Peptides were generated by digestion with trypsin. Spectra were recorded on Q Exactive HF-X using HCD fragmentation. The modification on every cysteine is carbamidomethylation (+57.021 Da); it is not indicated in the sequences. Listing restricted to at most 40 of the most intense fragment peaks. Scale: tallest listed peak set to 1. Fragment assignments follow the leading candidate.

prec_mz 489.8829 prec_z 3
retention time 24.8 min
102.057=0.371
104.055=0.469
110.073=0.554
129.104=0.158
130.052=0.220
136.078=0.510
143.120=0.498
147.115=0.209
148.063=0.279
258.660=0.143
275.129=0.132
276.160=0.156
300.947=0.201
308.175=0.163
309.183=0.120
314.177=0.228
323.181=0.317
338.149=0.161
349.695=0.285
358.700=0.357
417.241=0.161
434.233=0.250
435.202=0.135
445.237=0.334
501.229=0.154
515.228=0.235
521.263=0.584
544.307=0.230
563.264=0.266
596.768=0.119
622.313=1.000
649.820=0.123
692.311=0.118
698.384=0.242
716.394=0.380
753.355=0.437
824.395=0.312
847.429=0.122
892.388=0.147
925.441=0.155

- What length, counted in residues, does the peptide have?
  Peptide length = 11 residues.

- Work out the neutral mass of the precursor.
  Using (m/z − 1.00728) × 3, the mass is 1466.627 Da.

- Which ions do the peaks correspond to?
  110.073: imm. H
136.078: imm. Y
102.057: imm. E
148.063: y1
563.264: b4
515.228: b8^2+
130.052: y1-18
338.149: b5-17^2+
892.388: b7
435.202: b3
596.768: b9^2+
692.311: b5

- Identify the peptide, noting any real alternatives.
  YRDQEEAHYQE (0.99)

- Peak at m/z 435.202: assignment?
  The peak at m/z 435.202 is the ion b3, which here means the first 3 residues (YRD), charge 1+.

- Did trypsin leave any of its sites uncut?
  It contains 1, located after R2.